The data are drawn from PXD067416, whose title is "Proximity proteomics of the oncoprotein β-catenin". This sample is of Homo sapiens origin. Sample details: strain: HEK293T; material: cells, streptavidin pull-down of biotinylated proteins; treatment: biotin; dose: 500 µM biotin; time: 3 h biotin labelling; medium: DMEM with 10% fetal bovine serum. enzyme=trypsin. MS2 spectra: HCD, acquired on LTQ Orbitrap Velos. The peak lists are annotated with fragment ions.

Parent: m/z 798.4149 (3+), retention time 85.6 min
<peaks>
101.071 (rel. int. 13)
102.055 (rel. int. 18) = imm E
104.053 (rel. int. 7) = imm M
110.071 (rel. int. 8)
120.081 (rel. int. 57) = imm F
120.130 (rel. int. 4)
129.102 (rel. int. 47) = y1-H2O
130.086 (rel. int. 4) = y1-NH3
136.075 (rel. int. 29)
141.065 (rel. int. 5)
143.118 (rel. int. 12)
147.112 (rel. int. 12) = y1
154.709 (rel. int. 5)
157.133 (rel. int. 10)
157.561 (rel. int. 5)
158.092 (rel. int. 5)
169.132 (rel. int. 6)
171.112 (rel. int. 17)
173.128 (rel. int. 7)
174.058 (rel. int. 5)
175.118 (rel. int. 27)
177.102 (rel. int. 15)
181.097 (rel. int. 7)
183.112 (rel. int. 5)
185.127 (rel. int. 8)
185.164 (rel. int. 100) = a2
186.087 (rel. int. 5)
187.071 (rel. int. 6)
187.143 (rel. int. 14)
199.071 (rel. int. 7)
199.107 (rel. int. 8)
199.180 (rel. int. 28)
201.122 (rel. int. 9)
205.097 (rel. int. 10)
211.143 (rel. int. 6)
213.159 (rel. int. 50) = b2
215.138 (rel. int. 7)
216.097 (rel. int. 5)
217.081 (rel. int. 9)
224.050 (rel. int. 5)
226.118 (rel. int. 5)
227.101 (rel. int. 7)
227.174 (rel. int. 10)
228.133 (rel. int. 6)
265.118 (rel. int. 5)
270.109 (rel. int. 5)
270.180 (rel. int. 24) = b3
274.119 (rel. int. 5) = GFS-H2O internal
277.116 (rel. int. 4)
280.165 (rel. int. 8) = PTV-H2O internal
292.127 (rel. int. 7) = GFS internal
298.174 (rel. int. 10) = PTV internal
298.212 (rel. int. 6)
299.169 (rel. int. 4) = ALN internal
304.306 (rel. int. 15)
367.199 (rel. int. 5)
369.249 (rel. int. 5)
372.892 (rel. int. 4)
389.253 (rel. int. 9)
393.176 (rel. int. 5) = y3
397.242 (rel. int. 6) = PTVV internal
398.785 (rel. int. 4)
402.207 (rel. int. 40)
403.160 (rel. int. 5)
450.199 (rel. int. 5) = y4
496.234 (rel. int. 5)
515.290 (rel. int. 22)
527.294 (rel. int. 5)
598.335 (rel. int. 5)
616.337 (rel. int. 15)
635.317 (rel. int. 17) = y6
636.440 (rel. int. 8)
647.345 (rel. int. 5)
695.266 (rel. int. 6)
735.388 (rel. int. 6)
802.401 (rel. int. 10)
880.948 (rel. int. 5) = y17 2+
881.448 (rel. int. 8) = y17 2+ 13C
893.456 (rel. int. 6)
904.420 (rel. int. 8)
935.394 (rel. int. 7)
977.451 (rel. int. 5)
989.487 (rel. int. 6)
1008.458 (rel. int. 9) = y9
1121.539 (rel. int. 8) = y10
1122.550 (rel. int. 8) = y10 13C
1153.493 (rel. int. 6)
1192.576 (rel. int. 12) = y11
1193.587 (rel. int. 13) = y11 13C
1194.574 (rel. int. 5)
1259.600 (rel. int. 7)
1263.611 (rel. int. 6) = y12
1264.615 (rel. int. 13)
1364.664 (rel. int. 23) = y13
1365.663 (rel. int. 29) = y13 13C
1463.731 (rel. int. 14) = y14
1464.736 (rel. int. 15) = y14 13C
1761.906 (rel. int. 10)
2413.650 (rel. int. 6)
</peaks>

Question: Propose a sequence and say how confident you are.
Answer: {"VLGFSEPTVVTAALNC(cam)VGKGMDK": "99%"}

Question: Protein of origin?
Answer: U4/U6 small nuclear ribonucleoprotein Prp3 (PRPF3, O43395), residues 22 to 44.

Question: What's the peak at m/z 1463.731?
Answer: m/z 1463.731 represents y14, namely the last 14 residues (VTAALNCVGKGMDK), charge 1+.